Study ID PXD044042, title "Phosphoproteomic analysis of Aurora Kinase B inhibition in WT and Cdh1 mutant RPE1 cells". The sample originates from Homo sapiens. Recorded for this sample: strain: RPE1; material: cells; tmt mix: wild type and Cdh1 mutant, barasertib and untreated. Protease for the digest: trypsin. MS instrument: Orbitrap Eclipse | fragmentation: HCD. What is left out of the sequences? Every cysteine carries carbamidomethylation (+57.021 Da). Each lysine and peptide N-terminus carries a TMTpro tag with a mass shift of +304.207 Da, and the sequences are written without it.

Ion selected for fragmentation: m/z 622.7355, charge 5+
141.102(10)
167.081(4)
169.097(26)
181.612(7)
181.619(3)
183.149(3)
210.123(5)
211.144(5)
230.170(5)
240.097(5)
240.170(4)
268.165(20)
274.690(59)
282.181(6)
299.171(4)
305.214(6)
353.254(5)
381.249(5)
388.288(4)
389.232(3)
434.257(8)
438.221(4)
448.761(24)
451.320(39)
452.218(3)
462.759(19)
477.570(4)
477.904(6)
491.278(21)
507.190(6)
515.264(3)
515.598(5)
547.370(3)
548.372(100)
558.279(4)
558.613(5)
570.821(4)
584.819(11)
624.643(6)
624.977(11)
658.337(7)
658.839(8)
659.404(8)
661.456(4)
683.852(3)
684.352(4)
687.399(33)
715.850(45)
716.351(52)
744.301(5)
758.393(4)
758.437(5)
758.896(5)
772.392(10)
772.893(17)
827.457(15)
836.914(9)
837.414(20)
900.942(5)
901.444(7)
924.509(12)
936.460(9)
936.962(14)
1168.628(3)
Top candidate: EGPVAS(ph)PPFM(ox)DLEQAVLPAVIPK [high]
Explained intensity: 45%
Bonds covered: 7 of 22
Protein match: Serine/threonine-protein kinase WNK1 (WNK1, Q9H4A3)
Protein positions: 1973-1995
Protein's organism: Homo sapiens
Precursor neutral mass: 3108.641 Da
Order taken from the database: P3-V4, S6-V20
Marked peaks:
451.320 y1
548.372 y2
274.690 y2²⁺
661.456 y3
434.257 b1
491.278 b2
687.399 b4
758.437 b5
827.457 b6-H3PO4
924.509 b7-H3PO4
1168.628 b9-H3PO4
659.404 a4
268.165 internal-PVA
282.181 internal-LPA
299.171 internal-QAV
381.249 internal-AVLP
507.190 internal-PFM(ox)D
305.214 tag ion